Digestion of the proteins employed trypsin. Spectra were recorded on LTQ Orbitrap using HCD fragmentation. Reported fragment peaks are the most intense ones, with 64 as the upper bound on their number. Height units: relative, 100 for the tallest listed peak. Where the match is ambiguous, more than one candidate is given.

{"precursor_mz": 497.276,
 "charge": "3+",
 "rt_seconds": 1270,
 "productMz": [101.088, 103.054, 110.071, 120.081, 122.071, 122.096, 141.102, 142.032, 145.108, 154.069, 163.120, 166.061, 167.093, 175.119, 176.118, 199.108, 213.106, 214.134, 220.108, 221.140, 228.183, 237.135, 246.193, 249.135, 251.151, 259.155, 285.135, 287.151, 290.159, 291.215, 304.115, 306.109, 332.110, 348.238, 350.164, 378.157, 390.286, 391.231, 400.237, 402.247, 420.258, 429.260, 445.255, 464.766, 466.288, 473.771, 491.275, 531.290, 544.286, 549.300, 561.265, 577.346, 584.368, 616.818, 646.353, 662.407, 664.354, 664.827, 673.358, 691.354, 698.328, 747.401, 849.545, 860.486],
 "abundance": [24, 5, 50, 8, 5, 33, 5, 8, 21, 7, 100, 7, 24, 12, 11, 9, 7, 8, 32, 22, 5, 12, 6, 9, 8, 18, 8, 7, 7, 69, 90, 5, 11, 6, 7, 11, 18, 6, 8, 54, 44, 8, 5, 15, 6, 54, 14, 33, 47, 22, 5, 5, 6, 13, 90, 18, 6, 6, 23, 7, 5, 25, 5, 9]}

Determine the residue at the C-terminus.
Arginine [R].

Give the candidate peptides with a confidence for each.
[+144.1021]-LGNDFHTNK[+144.1021]R
Chance of being right: 0.99

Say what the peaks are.
110.071 imm H
120.081 imm F
145.108 cleaved tag
175.119 y1
391.231 y5-H2O++
400.237 y5++
429.260 b3
464.766 y6-H2O++
473.771 y6++
491.275 precursor-H2O+++
531.290 y7++
544.286 b4
616.818 y9++
662.407 y4
691.354 b5

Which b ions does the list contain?
b3, b4 and b5.

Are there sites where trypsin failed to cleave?
1 missed, following K9.